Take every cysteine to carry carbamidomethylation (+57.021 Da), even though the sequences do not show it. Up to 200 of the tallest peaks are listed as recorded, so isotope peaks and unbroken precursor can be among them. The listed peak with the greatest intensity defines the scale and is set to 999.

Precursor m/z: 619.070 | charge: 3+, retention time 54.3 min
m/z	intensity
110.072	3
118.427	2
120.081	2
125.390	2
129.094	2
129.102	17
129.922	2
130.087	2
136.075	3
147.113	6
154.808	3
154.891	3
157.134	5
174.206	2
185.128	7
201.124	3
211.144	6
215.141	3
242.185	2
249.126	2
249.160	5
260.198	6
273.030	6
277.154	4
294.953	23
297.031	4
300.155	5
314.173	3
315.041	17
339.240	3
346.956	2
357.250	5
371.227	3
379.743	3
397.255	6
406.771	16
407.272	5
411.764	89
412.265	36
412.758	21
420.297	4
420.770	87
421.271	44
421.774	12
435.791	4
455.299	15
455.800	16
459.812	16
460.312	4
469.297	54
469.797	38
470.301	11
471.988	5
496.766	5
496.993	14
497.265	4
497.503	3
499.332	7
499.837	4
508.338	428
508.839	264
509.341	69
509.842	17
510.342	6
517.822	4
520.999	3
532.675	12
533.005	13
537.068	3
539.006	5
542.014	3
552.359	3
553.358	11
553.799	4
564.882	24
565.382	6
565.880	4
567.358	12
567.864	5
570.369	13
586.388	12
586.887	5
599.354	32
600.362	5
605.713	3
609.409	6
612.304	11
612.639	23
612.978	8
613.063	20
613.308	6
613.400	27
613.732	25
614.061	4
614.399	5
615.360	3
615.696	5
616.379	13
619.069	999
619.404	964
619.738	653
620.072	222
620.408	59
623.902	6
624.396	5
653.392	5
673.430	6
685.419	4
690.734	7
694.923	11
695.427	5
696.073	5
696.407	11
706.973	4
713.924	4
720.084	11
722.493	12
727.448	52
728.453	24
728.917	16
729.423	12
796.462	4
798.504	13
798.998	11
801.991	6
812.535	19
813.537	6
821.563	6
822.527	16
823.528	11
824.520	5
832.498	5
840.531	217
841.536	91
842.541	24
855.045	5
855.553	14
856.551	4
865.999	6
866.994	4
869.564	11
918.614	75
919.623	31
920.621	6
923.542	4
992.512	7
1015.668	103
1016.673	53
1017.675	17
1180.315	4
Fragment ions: 147.11 (y1), 260.20 (y2), 397.26 (y3), 609.41 (y5), 722.49 (y6), 821.56 (y7), 918.61 (y8), 459.81 (y8 2+), 1015.67 (y9), 508.34 (y9 2+), 564.88 (y10 2+), 599.35 (b5), 727.45 (b6), 840.53 (b7), 420.77 (b7 2+), 469.30 (b8 2+), 517.82 (b9 2+), 567.36 (b10 2+), 623.90 (b11 2+), 673.43 (b12 2+), 798.50 (b14 2+), 855.05 (b15 2+), 129.10 (y1-H2O), 130.09 (y1-NH3), 242.19 (y2-H2O), 822.53 (b7-H2O), 411.76 (b7-H2O 2+), 812.54 (a7), 613.06 (p-H2O 3+), 613.40 (p-NH3 3+), 619.07 (p 3+), 201.12 (int(VT)), 211.14 (int(LP)), 215.14 (int(TL)), 339.24 (int(KLP)), 371.23 (int(LEK)), 110.07 (immonium H), 412.27 (b7-H2O 2+ 13C), 421.27 (b7 2+ 13C), 421.77 (b7 2+ 13C2), 460.31 (y8 2+ 13C), 469.80 (b8 2+ 13C), 470.30 (b8 2+ 13C2), 508.84 (y9 2+ 13C), 509.34 (y9 2+ 13C2), 509.84 (y9 2+ 13C3), 565.38 (y10 2+ 13C), 565.88 (y10 2+ 13C2), 567.86 (b10 2+ 13C), 600.36 (b5 13C), 613.73 (p-NH3 3+ 13C), 614.06 (p-NH3 3+ 13C2), 614.40 (p-NH3 3+ 13C3), 619.40 (p 3+ 13C), 619.74 (p 3+ 13C2), 620.07 (p 3+ 13C3), 728.45 (b6 13C), 799.00 (b14 2+ 13C), 813.54 (a7 13C), 823.53 (b7-H2O 13C), 841.54 (b7 13C), 842.54 (b7 13C2), 919.62 (y8 13C), 920.62 (y8 13C2), 1016.67 (y9 13C), 1017.68 (y9 13C2)
Possible sequences:
  RVTLEKLPPVLVLHLK, 99%
Molecular formula: C88H155N23O20
Intensity explained: 89%
Cleavages seen: 11 of 15
Protein: Ubiquitin carboxyl-terminal hydrolase 10 (USP10, Q14694)
Residues: 672-687
Organism: Homo sapiens
Neutral mass: 1854.188 Da
Order not fixed by the main ion series: R1-E5

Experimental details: Sample from Homo sapiens. Proteolysis was carried out with trypsin. Precursor fragmentation: HCD.